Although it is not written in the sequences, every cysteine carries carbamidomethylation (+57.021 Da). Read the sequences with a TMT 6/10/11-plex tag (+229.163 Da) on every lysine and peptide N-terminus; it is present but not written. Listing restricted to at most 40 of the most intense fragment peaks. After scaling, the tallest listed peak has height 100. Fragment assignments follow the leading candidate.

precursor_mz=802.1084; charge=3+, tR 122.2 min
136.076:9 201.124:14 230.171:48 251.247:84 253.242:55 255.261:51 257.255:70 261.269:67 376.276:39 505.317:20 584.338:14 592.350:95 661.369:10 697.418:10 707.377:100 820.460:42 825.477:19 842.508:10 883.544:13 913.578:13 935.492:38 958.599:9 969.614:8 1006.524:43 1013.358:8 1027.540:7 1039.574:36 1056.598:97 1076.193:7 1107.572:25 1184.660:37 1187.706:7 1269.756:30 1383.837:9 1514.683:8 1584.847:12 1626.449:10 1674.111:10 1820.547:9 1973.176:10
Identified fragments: y4 (707.377), b7 (1056.598), y3 (592.350), whole tag (230.171), y7 (1006.524), y5 (820.460), y1 (376.276), y6 (935.492), b8 (1184.660), b7-NH3 (1039.574), y8 (1107.572), y2 (505.317), b5-NH3 (825.477), b3-NH3 (584.338), b12 (1584.847), b4-NH3 (697.418), b5 (842.508)
Top candidate: RSQLQVDQLTADLN[+0.9840]SEK 0.99
PTMs: deamidation on N14 | Elemental formula: C96[13C]8H176N26[15N]2O36 | Calculated mass: 2403.3011 Da | Share of listed intensity explained: 57% | Backbone bonds with an ion: 11 of 16 | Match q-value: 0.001

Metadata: Material from Mytilus galloprovincialis was analysed. Sample conditions: run type: fraction series; material: gills; mixed conditions: control, solvent control (acetone) and TDCPP 10 µg/L at 7 and 28 days; extract: high pH reversed-phase peptide fraction; fraction: fraction 3. enzyme=trypsin. The mass spectrometer was LTQ Orbitrap Elite.